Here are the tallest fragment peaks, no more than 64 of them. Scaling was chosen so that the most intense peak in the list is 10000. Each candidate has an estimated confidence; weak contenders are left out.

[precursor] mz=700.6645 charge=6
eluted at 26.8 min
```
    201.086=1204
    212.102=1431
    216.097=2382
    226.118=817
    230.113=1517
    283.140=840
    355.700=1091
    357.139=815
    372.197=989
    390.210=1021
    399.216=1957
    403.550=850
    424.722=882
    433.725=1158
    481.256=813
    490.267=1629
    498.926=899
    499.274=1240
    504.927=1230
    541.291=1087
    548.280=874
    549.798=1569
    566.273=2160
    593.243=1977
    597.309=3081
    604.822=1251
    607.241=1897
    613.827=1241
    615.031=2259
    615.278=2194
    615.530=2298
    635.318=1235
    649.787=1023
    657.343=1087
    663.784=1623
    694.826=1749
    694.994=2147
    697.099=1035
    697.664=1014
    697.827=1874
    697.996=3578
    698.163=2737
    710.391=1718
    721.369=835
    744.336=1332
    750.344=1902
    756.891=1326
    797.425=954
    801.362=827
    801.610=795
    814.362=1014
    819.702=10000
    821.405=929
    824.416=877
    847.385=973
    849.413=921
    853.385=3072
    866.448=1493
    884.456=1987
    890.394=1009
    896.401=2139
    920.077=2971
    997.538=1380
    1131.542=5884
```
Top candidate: NTRPQISSLTQSQAETPSGDMHQHEGHIPNAVDSC[Carbamidomethyl]LQK (almost certain)
Modified residues: carbamidomethylation on C35
Elemental formula: C172H276N56O63S2
Error: -2.9 ppm
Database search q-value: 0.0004
Measured neutral mass: 4197.943 Da
Order not fixed by the main ion series: N1-T2, P4-Q5, P17-I28, P29-A31, C35-K38
Peak annotations: 819.702 y22+++; 1131.542 y10+; 697.996 prec-NH3^6 13C; 597.309 b5+; 853.385 y23+++; 920.077 y25+++; 698.163 prec-NH3^6 13C2; 216.097 b2+; 566.273 y10++; 896.401 y24+++; 884.456 b8+; 399.216 b7++; 750.344 y6+; 697.827 prec-NH3^6; 710.391 b6+; 490.267 b9-H2O++; 549.798 b10++; 230.113 TQ internal; 866.448 b8-H2O+; 212.102 PN internal; 997.538 b9+; 756.891 b14++; 604.822 b11-H2O++; 613.827 b11++; 499.274 b9++; 635.318 y5+; 201.086 AE internal; 433.725 b8-H2O++; 355.700 b6++; 657.343 b12++; 390.210 b7-H2O++; 697.664 prec-H2O^6; 372.197 b3+; 797.425 b7+; 821.405 b15++; 849.413 y7+; 548.280 y4+; 283.140 PNA internal; 721.369 b13++; 226.118 PQ internal; 357.139 PSGD internal

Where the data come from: The enzyme used for digestion was trypsin. Precursors were fragmented using HCD.